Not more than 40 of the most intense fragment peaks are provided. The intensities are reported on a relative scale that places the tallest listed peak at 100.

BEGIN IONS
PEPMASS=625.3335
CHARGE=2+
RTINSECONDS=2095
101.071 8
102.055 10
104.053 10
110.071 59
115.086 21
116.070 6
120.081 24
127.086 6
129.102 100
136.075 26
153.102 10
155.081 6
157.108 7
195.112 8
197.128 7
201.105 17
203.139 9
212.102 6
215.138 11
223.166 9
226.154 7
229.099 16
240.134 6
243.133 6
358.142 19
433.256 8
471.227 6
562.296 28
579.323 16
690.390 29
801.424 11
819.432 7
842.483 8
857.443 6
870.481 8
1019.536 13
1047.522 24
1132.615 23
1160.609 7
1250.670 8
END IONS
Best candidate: RYLEKPMEIA
How sure: firm, 99%
Modified residues: none; Formula: C56H92N14O16S; Theoretical neutral mass: 1248.6536 Da; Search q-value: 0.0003; Measured neutral mass: 1248.652 Da; Residues the ladder does not order: R1-L3, P6-E8
Peaks accounted for:
203.139 y2
433.256 b3
562.296 b4
690.390 b5
1047.522 b8
1160.609 b9
1019.536 a8
1132.615 a9
358.142 int. PME
471.227 int. PMEI
102.055 imm E
104.053 imm M
136.075 imm Y

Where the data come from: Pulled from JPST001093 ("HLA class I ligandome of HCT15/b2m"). Origin (species): Homo sapiens. Immunopeptidomics study profiling the HLA class I ligandome (peptides presented by HLA class I) of the colorectal cancer cell line HCT15 carrying beta-2-microglobulin (HCT15/b2m). HLA class I complexes were immunoprecipitated with the W6/32 antibody and the eluted peptides analysed by LC-MS/MS; a single run is deposited. Undigested sample; no protease applied. The measurements were made on Q Exactive.